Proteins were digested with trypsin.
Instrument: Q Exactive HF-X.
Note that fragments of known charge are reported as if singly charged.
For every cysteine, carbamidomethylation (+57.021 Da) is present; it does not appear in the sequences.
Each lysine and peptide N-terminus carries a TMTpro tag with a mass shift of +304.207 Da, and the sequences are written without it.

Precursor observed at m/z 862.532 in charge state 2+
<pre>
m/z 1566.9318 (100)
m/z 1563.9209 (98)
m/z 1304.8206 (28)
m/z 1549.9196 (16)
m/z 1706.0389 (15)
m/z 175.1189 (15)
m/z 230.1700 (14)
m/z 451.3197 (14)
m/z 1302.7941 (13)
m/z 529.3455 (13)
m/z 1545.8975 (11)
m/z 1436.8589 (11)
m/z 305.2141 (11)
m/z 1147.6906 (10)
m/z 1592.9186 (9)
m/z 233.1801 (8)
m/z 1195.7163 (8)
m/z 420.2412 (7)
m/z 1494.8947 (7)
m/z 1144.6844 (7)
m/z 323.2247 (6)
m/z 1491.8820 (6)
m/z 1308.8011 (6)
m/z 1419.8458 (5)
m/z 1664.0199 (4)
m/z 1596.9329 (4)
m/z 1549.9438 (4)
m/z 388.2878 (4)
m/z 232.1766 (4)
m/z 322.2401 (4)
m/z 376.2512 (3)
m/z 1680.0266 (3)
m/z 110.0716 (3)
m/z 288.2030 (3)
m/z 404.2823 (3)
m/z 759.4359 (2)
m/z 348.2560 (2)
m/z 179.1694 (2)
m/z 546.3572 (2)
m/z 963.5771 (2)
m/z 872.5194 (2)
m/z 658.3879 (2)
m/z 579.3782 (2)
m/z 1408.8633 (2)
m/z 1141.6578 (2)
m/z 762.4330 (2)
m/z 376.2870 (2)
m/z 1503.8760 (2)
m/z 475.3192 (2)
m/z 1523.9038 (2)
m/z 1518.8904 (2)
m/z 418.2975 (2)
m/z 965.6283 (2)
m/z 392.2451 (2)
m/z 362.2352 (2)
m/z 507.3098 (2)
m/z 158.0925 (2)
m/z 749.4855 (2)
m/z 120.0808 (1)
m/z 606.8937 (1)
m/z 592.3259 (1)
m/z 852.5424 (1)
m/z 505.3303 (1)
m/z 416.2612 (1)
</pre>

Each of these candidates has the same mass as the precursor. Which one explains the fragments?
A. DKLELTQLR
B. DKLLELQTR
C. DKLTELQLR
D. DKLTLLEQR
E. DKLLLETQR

Selected: C, DKLTELQLR. Matched b and y ions per candidate: 12 for A, 8 for B, 15 for C, 9 for D and 8 for E.

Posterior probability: 99%
Peak identities:
- 158.0925: y1-NH3
- 175.1189: y1
- 288.2030: y2
- 305.2141: intact tag
- 392.2451: a1
- 416.2612: y3
- 420.2412: b1
- 529.3455: y4
- 658.3879: y5
- 759.4359: y6
- 852.5424: b2
- 872.5194: y7
- 965.6283: b3
- 1195.7163: b5
- 1304.8206: y8
- 1308.8011: b6
- 1408.8633: a7
- 1419.8458: b7-NH3
- 1436.8589: b7
- 1549.9438: b8